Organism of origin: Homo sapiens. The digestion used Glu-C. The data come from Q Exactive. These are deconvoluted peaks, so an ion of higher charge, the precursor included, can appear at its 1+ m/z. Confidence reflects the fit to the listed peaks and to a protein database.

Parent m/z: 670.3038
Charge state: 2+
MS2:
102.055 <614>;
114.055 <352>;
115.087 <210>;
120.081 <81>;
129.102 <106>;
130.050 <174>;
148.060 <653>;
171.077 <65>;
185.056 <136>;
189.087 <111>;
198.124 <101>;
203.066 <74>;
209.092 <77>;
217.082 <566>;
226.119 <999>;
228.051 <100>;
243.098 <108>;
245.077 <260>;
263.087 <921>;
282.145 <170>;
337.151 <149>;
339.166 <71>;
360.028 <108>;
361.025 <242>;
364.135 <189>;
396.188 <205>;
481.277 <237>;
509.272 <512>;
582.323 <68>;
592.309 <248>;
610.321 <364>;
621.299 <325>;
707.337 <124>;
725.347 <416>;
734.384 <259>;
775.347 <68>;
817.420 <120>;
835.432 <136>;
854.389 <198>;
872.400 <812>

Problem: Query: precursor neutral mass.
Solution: From (m/z − 1.00728) × 2 we get 1338.593 Da.

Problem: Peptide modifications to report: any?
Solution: Yes. To report: acetylation on the N-terminus.

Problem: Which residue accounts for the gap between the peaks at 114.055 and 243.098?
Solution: The gap equals 129.043 and corresponds to glutamate (E), which has a residue mass of 129.043.

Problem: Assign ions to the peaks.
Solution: 263.09 [y2], 872.40 [y9], 148.06 [y1], 102.06 [immonium E], 509.27 [internal PPSGGL], 114.06 [b1], 245.08 [y2-H2O], 396.19 [internal PPSGG], 854.39 [y9-H2O], 364.14 [y3], 130.05 [y1-H2O], 282.15 [internal PPS], 243.10 [b2], 339.17 [internal PPSG], 775.35 [y8]

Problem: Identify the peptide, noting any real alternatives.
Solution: [Acetyl]-AEPQPPSGGLTDE, probability 99%

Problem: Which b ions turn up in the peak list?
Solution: b1 and b2.